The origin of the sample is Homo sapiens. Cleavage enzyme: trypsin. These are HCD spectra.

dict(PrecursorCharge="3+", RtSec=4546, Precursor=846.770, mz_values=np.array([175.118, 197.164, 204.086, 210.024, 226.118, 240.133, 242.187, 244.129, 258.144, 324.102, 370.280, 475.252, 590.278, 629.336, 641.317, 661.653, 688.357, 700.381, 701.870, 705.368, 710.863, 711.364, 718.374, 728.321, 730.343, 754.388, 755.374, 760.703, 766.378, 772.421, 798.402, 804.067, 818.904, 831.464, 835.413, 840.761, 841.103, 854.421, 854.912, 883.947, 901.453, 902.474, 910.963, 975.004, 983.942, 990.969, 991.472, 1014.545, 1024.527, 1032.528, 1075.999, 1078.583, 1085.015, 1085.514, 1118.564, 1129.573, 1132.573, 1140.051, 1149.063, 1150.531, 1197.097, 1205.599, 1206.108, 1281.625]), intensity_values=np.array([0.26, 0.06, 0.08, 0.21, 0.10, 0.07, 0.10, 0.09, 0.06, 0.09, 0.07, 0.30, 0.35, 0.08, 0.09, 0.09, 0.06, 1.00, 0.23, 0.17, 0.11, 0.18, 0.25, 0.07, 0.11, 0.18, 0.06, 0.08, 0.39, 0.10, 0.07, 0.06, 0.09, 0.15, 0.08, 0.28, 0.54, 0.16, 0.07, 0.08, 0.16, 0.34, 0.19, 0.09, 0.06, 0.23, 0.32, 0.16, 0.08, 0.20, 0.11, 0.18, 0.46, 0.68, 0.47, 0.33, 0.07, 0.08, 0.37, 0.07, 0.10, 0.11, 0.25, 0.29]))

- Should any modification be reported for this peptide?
  Negative.

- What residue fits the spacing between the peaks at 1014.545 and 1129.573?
  The residue mass of aspartate (D) is 115.027, which matches the gap of 115.028.

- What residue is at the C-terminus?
  Residue: lysine (K).

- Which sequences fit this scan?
  KLKGTEDELDKYSEALKDAQEK, probability 0.99

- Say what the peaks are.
  b2 (242.187); int. DK (244.129); y2-H2O (258.144); b3 (370.280); y4 (475.252); y5 (590.278); b11^2 (629.336); y11^2 (641.317); b12-H2O^2 (701.870); y12^2 (705.368); b12^2 (710.863); b12^2 M+1 (711.364); y6 (718.374); b13^2 (754.388); y20^3 (766.378); b7 (772.421); y21^3 (804.067); b14^2 (818.904); y7 (831.464); parent-H2O^3 (840.761); parent-NH3^3 (841.103); b15^2 (854.421); y15^2 (883.947); b8 (901.453); b16^2 (910.963); b17^2 (975.004); b9 (1014.545); b18^2 (1032.528); y19-H2O^2 (1075.999); y19^2 (1085.015); y19^2 M+1 (1085.514); y10 (1118.564); b10 (1129.573); y20-H2O^2 (1140.051); y20^2 (1149.063); y21-NH3^2 (1197.097); y21^2 (1205.599); y21^2 M+1 (1206.108); y11 (1281.625)